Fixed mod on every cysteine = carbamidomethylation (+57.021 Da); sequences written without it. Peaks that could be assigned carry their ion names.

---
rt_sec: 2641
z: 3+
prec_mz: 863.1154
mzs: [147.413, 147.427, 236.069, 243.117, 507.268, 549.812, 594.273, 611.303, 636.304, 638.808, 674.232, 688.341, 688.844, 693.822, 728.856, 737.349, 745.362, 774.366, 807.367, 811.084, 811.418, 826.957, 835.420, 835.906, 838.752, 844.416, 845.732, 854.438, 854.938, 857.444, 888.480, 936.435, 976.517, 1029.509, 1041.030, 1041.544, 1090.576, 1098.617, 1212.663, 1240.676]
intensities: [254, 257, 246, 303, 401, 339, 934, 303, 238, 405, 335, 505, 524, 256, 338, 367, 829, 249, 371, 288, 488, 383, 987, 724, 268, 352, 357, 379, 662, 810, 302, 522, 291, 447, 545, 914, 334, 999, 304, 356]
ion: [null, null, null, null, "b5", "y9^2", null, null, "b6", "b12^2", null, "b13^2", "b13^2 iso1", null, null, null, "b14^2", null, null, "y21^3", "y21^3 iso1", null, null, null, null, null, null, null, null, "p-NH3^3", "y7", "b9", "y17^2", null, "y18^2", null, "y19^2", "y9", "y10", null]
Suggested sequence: GVNHVEGGWPKDVNPLELEQTIR 90%
PTMs: none; Monoisotopic mass: 2586.3190 Da; Share of listed intensity explained: 45%; Bonds covered: 9 of 22; Precursor neutral mass: 2586.324 Da

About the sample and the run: Sample details: run type: standard. The spectra were recorded with HCD fragmentation. These are synthetic peptides, not a digest.